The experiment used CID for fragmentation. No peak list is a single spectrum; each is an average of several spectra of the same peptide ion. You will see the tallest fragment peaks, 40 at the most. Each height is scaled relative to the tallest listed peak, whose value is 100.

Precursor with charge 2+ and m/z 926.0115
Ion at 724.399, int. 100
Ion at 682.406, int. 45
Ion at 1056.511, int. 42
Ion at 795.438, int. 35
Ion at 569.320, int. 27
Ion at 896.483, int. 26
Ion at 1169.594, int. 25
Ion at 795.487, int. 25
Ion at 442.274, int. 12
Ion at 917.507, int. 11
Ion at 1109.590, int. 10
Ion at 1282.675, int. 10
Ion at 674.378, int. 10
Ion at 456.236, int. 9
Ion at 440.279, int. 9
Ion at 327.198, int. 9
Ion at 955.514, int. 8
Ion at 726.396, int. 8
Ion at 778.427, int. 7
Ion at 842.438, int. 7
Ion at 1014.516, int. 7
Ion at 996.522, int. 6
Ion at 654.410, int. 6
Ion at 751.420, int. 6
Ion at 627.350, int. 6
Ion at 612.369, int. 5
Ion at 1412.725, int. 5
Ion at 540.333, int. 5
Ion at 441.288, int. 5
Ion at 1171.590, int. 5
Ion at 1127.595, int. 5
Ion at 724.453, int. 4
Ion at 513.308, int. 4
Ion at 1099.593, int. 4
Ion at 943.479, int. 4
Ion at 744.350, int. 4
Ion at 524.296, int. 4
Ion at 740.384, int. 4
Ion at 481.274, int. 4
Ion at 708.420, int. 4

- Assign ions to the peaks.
  * 442.274 = y4
* 513.308 = y5
* 627.350 = y7
* 724.399 = y8
* 795.438 = y9
* 896.483 = y10
* 1056.511 = y11
* 1169.594 = y12
* 1282.675 = y13
* 327.198 = b4
* 440.279 = b5
* 569.320 = b6
* 682.406 = b7
* 795.487 = b8
* 955.514 = b9
* 1127.595 = b11
* 1109.590 = b11-H2O
* 654.410 = a7
* 1099.593 = a11
* 441.288 = b5 M+1

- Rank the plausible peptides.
  ALAALELLC(cam)TAPGGAPAVR - high, 99%

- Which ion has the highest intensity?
  m/z 724.399 is identified as y8, representing the last 8 residues (PGGAPAVR), charge 1+.

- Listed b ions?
  b4, b5, b6, b7, b8, b9 and b11.